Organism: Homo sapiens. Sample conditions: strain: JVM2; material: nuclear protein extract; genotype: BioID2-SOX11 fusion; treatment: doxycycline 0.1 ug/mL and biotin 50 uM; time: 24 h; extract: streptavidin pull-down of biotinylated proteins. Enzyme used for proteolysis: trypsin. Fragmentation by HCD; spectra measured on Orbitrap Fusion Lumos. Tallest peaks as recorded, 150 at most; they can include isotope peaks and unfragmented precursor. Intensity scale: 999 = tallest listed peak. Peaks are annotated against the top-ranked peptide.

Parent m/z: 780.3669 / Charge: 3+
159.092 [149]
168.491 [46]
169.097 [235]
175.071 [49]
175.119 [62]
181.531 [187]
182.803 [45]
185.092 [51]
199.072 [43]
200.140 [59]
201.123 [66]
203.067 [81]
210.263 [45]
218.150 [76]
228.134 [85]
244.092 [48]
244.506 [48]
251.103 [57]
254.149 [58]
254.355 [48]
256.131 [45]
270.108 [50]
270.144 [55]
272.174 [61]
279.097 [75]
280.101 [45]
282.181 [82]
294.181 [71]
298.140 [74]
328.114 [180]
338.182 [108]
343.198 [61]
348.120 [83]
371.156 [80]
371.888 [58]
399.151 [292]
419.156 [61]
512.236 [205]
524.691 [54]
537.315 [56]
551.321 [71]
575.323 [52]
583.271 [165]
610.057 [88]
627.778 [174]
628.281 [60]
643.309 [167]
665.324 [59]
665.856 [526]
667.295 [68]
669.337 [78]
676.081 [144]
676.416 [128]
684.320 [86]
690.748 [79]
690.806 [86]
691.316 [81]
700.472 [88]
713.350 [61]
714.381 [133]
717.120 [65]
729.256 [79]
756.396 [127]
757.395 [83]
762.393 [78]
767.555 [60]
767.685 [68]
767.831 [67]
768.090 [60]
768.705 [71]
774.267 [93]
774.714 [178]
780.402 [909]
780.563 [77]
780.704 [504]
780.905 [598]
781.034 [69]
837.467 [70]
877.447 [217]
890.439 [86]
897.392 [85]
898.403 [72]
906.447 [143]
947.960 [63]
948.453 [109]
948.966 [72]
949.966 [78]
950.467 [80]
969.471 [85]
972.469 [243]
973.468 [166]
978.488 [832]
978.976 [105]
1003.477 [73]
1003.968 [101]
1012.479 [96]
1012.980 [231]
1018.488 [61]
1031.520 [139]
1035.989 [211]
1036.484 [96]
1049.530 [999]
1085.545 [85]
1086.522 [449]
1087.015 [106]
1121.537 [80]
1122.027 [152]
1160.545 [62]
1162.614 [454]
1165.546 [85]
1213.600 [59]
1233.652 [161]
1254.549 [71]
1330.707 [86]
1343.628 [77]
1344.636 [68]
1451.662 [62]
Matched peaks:
mz,ion
218.150,y2
643.309,y5
756.396,y6
972.469,y8
1085.545,y9
1343.628,y11
947.960,y15^2
1012.479,y16^2
203.067,b2
897.392,b7
1254.549,b10
627.778,b10^2
684.320,b11^2
1003.968,b16^2
200.140,y2-18
201.123,y2-17
713.350,y12-17^2
1003.477,y16-18^2
298.140,b3-18
175.071,a2
628.281,b10^2 iso1
757.395,y6 iso1
898.403,b7 iso1
948.453,y15^2 iso1
973.468,y8 iso1
1344.636,y11 iso1
First choice: DSIEK(cm)EHVEEISELFYDAK (70%); none of these (30%)
Measured neutral mass: 2338.079 Da